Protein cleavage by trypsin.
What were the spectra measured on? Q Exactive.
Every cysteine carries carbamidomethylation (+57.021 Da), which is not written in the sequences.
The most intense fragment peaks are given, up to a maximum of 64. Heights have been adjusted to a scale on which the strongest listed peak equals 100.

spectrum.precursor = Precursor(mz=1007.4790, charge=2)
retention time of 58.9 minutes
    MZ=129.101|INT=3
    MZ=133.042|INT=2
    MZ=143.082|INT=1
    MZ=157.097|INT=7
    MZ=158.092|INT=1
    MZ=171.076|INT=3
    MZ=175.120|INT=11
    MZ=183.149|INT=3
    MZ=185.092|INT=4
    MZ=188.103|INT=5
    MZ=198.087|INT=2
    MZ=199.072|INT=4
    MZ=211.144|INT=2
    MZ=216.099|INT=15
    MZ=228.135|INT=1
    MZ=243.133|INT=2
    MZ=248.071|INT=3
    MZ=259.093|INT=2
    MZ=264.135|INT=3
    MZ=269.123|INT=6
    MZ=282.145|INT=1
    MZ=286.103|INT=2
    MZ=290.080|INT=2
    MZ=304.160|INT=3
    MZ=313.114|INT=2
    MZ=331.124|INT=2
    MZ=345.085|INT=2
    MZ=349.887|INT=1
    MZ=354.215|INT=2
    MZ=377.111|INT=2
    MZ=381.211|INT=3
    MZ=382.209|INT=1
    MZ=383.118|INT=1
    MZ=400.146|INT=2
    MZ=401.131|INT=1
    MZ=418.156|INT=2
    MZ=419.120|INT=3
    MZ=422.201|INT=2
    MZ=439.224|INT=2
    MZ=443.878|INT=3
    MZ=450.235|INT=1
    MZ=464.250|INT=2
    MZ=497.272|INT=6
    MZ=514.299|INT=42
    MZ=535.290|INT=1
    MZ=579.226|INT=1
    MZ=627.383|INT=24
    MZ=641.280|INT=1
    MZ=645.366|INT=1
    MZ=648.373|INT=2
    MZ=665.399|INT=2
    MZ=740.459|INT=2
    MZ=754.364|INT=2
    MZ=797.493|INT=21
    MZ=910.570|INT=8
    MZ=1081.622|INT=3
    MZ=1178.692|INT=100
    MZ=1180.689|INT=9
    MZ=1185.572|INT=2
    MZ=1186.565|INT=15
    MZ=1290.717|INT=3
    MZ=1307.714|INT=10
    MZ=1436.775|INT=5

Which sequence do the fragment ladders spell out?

The precursor at m/z 1007.4790 with charge 2+ has a neutral mass of 2012.943 Da.

The y-ion series, read from the C-terminus, with a start of 19.018 (water plus a proton):
y1 175.120: +156.102 = R
y2 304.160: +129.040 = E
y4 514.299: +210.139 = possibly L/I + P (order not shown)
y5 627.383: +113.084 = L/I
y6 740.459: +113.076 = L/I
y7 797.493: +57.034 = G
y8 910.570: +113.077 = L/I
y10 1081.622: +171.052 = possibly G + N (order not shown)
y11 1178.692: +97.070 = P
y13 1436.775: +258.083 = tentatively E + E
Last y ion to MH+: 577.18 = an unread stretch

b fragments, read from the N-terminus, starting with one proton (1.007):
b2 216.099: +215.092 = possibly N + T, or Q + S (order not shown)
b3 331.124: +115.025 = D
b4 418.156: +87.032 = S

Given the precursor mass, the b ion at 418.156 and the y ion at 1436.775 break bonds that are 160.03 apart: C(+57.02)

From these steps alone: <215.092>DSC<258.083>P<171.052>LGLL<210.139>ER. Mass does not tell L from I, so L stands for either.

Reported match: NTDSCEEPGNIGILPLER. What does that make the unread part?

215.092 Da is NT, whose residues add up to 215.091.
258.083 Da is EE, whose residues add up to 258.085.
171.052 Da is GN, whose residues add up to 171.064.
210.139 Da is PL, whose residues add up to 210.137.
Peptide mass: 2012.947 Da (calculated).

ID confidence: high
Fragment ions: y1 (175.120) | y2 (304.160) | y4 (514.299) | y5 (627.383) | y6 (740.459) | y7 (797.493) | y8 (910.570) | y10 (1081.622) | y11 (1178.692) | y12 (1307.714) | y13 (1436.775) | b2 (216.099) | b3 (331.124) | b4 (418.156) | y1-NH3 (158.092) | y4-NH3 (497.272) | y12-NH3 (1290.717) | y12-H2O++ (645.366) | b2-H2O (198.087) | b2-NH3 (199.072) | b3-H2O (313.114) | b4-H2O (400.146) | b4-NH3 (401.131) | a2 (188.103) | int(LP-CO) (183.149) | int(LP) (211.144) | int(NI) (228.135) | int(LE) (243.133) | int(SC) (248.071) | int(EE) (259.093) | int(PGN) (269.123) | int(CE) (290.080) | int(SCE) (377.111) | int(PGNI) (382.209) | int(CEE) (419.120) | imm. C(cam) (133.042)